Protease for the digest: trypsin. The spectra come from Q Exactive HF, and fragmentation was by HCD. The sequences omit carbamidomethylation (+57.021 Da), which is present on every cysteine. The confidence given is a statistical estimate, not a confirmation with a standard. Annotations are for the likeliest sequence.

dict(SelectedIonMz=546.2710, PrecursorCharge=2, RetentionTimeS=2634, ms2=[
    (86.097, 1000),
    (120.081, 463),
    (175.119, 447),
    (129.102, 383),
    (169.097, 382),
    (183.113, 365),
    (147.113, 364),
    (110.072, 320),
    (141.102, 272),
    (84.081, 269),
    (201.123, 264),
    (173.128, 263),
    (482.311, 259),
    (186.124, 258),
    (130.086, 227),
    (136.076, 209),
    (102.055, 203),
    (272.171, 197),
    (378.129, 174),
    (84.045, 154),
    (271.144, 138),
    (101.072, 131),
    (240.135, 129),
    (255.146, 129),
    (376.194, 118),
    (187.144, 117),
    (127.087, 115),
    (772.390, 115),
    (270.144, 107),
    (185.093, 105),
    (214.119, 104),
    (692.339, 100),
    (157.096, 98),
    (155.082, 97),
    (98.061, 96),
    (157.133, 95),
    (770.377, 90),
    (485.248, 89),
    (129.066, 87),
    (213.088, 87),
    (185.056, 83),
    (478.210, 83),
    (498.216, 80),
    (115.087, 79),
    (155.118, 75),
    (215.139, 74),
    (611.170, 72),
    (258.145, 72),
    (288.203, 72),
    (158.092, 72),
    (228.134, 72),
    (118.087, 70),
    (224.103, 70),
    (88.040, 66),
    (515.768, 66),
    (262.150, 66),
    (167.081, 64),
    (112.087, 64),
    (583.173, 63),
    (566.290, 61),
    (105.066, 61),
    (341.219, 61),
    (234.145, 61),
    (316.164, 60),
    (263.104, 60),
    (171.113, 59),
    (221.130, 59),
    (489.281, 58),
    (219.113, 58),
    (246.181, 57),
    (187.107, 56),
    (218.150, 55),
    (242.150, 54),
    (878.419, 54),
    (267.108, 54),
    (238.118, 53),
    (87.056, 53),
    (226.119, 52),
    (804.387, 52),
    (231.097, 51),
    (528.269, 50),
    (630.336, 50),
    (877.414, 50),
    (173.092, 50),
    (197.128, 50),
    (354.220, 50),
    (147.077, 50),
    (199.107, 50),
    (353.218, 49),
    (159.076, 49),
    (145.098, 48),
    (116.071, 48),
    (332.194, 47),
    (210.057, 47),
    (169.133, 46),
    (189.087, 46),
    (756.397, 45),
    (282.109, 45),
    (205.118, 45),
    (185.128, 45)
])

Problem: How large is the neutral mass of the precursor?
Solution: 1090.527 Da, calculated as (m/z − 1.00728) × 2.

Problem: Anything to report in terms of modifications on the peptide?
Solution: No, none to report.

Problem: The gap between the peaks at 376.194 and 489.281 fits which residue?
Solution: Delta = 113.087; match: leucine or isoleucine (L/I) (residue mass 113.084).

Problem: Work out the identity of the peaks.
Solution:
175.119,y1
376.194,y3
489.281,y4
804.387,y7
201.123,b2
158.092,y1-NH3
183.113,b2-H2O
270.144,b3-H2O
173.128,a2
84.045,imm(E-H2O)
86.097,imm(L/I)
87.056,imm(N)
88.040,imm(D)
102.055,imm(E)
112.087,imm(R-NH3)

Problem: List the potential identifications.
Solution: SLSAEDISNR (0.98)

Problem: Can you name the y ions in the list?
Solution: y1, y3, y4 and y7.